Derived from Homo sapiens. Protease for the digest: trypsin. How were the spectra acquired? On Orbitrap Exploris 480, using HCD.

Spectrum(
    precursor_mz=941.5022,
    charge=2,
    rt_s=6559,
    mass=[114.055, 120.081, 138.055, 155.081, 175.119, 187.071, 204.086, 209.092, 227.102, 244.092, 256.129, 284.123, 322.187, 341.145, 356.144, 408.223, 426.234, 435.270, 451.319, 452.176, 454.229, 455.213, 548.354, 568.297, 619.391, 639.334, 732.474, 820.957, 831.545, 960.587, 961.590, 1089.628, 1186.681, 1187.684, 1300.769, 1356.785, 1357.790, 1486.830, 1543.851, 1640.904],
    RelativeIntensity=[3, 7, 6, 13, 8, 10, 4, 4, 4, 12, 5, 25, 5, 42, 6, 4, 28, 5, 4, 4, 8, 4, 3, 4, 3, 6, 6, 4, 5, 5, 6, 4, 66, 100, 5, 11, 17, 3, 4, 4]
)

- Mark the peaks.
  114.055 = b1, 120.081 = imm F, 175.119 = y1, 244.092 = int GEG, 284.123 = int EPG, 322.187 = y2, 341.145 = int PGEG, 356.144 = int PEE, 435.270 = y3, 454.229 = int PGEGL, 455.213 = int PEEV, 548.354 = y4, 568.297 = int PEEVL, 619.391 = y5, 639.334 = int PEEVLA, 732.474 = y6, 831.545 = y7, 960.587 = y8, 961.590 = y8 13C, 1089.628 = y9, 1186.681 = y10, 1356.785 = y12, 1357.790 = y12 13C

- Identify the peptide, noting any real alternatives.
  [+42.0106]-AEPGEGLPEEVLALIFR
Conf.: secure, 99%
Alternative assignments: none

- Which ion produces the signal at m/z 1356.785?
  m/z 1356.785 is identified as y12, representing the last 12 residues (GLPEEVLALIFR), charge 1+.